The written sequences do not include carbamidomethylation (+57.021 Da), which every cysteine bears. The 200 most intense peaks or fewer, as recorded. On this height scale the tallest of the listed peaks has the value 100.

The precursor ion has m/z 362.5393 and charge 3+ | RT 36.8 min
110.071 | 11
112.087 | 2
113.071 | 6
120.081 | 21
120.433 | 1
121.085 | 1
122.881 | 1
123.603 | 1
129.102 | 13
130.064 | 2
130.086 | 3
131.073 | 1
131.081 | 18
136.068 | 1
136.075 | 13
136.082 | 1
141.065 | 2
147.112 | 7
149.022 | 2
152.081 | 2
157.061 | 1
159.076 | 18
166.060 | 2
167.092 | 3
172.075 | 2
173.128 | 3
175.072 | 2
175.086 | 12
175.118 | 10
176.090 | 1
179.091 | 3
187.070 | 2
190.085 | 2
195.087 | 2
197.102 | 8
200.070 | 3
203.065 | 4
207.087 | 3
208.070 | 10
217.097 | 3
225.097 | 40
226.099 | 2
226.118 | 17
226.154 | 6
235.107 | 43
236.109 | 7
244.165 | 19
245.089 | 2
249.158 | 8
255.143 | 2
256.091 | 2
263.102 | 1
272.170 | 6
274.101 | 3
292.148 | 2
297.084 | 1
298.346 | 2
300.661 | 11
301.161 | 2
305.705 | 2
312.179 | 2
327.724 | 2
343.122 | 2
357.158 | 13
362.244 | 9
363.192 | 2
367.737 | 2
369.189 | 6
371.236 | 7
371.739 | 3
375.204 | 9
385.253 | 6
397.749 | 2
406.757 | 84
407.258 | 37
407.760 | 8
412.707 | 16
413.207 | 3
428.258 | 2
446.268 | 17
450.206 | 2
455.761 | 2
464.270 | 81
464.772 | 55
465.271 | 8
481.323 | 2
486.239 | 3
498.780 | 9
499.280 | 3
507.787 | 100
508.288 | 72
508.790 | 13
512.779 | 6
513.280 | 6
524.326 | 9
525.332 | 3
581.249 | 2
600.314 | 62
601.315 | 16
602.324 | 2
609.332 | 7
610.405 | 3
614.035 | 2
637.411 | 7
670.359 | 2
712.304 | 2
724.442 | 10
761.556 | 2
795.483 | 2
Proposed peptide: ASDASIRLPR [high, 99%]
Modifications: none
Formula: C45H80N16O15
Intensity explained: 54%
Taxon: Homo sapiens
Observed mass: 1084.596 Da
Fragment annotation: imm(R-17) = 112.09 | a(2) = 131.08 | b(2)-18 = 141.07 | b(2) = 159.08 | internal-SD-28 = 175.07 | y(1) = 175.12 | internal-DA = 187.07 | internal-SD = 203.07 | y(2)-17 = 255.14 | b(3)-18 = 256.09 | y(2) = 272.17 | b(3) = 274.10 | y(5)^2 = 327.72 | y(6)^2 = 371.24 | y(6)^2 13C = 371.74 | y(3) = 385.25 | y(7)-18^2 = 397.75 | y(7)^2 = 406.76 | y(7)^2 13C = 407.26 | y(7)^2 13C2 = 407.76 | internal-ASIR = 428.26 | y(8)-17^2 = 455.76 | y(8)^2 = 464.27 | y(8)^2 13C = 464.77 | y(8)^2 13C2 = 465.27 | y(9)-18^2 = 498.78 | y(9)-18^2 13C = 499.28 | y(9)^2 = 507.79 | y(9)^2 13C = 508.29 | y(9)^2 13C2 = 508.79 | y(4)-17 = 524.33 | y(4)-17 13C = 525.33 | y(5)-17 = 637.41 | y(6)-17 = 724.44 | y(7)-17 = 795.48

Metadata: The specimen is from Homo sapiens. Digest: trypsin. The experiment used HCD for fragmentation.